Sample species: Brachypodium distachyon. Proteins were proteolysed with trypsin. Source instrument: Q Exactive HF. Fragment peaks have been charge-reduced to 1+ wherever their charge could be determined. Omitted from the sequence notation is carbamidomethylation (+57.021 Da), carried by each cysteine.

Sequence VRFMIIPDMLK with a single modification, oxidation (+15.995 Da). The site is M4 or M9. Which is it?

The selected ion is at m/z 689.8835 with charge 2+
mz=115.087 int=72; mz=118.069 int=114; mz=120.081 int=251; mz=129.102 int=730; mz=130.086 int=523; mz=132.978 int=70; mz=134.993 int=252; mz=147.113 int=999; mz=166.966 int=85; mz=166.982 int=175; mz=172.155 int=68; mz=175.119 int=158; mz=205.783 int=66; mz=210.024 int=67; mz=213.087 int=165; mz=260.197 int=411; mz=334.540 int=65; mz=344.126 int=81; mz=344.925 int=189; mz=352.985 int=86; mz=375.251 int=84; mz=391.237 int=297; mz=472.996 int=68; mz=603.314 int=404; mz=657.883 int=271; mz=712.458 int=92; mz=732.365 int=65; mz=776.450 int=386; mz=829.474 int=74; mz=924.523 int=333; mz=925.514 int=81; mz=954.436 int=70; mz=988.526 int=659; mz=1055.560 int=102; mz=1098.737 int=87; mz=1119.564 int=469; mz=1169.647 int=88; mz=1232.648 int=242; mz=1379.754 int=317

The site of modification is M4; the peptide is VRFM[+15.9949]IIPDMLK. The signal assigned to y5 at 603.314, b6 at 776.450 and b8 at 988.526 is compatible with M4 and not with M9.

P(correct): 99%
Peaks accounted for:
immonium F	120.081
y1-H2O	129.102
y1-NH3	130.086
y1	147.113
int PD	213.087
y2	260.197
int PDM	344.126
a3	375.251
y3	391.237
y5	603.314
precursor-CH4SO^2+	657.883
b6	776.450
y7	829.474
b8-CH4SO	924.523
b8	988.526
b9	1119.564
b10	1232.648